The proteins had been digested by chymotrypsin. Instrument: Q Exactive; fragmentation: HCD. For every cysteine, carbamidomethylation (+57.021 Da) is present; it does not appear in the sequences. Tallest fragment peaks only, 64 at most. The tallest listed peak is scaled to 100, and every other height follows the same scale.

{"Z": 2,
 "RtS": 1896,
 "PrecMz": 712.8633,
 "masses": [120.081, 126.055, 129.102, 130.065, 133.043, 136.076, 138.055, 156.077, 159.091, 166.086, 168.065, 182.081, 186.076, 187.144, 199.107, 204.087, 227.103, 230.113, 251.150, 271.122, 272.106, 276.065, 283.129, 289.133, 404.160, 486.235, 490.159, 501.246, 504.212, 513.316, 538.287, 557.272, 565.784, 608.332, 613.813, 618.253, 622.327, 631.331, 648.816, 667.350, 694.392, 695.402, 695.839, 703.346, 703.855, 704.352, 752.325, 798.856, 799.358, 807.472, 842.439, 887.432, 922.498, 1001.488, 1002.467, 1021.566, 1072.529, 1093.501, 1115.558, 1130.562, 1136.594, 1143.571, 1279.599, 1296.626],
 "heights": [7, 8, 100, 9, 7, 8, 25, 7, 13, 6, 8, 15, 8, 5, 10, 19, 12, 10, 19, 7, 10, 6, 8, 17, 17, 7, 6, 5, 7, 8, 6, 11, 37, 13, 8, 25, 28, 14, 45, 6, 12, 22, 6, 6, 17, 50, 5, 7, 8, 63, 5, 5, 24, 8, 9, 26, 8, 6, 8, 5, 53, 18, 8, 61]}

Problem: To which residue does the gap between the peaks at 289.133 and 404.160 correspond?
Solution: The residue matching the gap of 115.027 is aspartate (D), residue mass 115.027.

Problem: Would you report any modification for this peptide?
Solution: No reportable modification.

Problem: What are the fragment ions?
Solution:
182.081 y1
538.287 y4
694.392 y5
807.472 y6
922.498 y7
1021.566 y8
1136.594 y9
1296.626 y10
648.816 y10++
289.133 b2
404.160 b3
618.253 b5
887.432 b7
1130.562 b9
565.784 b9++
622.327 b10++
1279.599 y10-NH3
271.122 b2-H2O
272.106 b2-NH3
557.272 b9-NH3++
613.813 b10-NH3++
703.855 prec-H2O++
704.352 prec-NH3++
276.065 int(CD)
490.159 int(CDVD)
513.316 int(DIRK)
133.043 imm. C(cam)
136.076 imm. Y

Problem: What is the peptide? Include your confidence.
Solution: KCDVDIRKDLY
Estimated confidence: high, 99%
Lower-ranked matches: none in contention

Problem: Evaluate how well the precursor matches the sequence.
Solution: Calculated m/z: 712.8638; error: -0.6 ppm.

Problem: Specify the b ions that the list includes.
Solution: b2, b3, b5, b7, b9 and b10.